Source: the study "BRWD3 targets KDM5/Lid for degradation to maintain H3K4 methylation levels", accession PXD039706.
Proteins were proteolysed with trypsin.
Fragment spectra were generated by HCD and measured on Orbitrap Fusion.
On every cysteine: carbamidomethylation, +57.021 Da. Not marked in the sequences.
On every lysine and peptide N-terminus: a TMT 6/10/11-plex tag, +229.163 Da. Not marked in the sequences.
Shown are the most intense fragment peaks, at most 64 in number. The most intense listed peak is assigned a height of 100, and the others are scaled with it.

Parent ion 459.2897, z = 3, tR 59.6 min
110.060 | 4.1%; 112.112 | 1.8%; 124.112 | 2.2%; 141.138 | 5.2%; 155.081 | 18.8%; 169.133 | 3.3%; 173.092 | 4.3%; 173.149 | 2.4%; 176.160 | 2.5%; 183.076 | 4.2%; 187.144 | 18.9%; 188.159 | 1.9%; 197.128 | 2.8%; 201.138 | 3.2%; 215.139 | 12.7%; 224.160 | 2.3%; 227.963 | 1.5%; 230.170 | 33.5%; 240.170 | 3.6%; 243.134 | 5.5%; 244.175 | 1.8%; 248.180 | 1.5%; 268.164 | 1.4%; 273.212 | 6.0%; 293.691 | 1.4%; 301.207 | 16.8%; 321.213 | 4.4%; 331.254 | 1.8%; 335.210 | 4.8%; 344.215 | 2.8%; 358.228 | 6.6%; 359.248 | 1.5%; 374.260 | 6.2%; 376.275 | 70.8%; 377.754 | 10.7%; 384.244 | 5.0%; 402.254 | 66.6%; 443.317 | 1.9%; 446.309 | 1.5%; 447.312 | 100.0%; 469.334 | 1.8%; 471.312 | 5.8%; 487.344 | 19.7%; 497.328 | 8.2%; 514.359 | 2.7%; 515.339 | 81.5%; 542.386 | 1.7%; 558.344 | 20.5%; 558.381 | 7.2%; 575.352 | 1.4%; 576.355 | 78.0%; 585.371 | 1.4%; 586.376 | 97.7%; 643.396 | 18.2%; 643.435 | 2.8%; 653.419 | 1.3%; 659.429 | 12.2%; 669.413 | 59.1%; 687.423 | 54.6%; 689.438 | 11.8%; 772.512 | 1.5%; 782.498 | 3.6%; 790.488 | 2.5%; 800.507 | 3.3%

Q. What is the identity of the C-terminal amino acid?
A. K, lysine.

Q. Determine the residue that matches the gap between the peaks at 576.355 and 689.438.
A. The gap equals 113.083 and corresponds to leucine or isoleucine (L/I), which has a residue mass of 113.084.

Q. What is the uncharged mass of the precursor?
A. That works out to 1374.847 Da: (m/z − 1.00728) × 3.

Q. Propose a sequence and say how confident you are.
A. ATIATLEAK (prob. 99%)

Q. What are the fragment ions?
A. 155.081 is int. AT-H2O, 173.092 is int. AT, 187.144 is int. TI-CO, 197.128 is int. TI-H2O, 215.139 is int. TI, 224.160 is y2²⁺, 230.170 is intact tag, 243.134 is int. LE, 273.212 is a1, 301.207 is b1, 359.248 is y1-NH3, 374.260 is a2, 376.275 is y1, 384.244 is b2-H2O, 402.254 is b2, 447.312 is y2, 487.344 is a3, 497.328 is b3-H2O, 515.339 is b3, 558.344 is y3-H2O, 558.381 is a4, 576.355 is y3, 586.376 is b4, 659.429 is a5, 669.413 is b5-H2O, 687.423 is b5, 689.438 is y4, 772.512 is a6, 782.498 is b6-H2O, 790.488 is y5, 800.507 is b6